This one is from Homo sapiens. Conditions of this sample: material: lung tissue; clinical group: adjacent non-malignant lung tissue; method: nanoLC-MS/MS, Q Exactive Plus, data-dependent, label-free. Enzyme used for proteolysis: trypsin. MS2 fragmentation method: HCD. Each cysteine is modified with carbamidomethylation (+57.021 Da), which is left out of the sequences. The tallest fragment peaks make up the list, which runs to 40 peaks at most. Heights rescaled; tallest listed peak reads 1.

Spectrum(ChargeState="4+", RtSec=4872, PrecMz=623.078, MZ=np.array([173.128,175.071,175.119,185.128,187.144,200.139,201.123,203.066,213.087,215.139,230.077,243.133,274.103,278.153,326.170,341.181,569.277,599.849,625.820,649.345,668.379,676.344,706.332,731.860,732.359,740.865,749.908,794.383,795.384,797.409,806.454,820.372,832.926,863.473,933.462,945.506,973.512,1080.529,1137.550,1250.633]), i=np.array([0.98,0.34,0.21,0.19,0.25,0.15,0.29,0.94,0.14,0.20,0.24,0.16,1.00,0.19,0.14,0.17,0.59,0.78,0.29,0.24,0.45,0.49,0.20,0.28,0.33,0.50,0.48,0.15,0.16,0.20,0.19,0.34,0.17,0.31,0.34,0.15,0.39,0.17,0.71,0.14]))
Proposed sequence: SLDNLGYNLYHPLGSELASIRR via the M+1 peak
Estimated probability: 85%
Modified residues: none
Formula: C110H174N32O34
Explained intensity: 39%
From protein: Plasmalemma vesicle-associated protein (PLVAP, Q9BX97)
Stretches of unproven order: S1-L2, D3-L5, G6-Y7, P12-R21
Marked peaks:
274.103: int GSE
173.128: a(2)
599.849: y(11)^2
749.908: y(13)^2
668.379: y(12)^2
973.512: y(17)^2
863.473: y(15)^2
201.123: b(2)
649.345: y(17)^3
175.119: y(1)
806.454: y(14)^2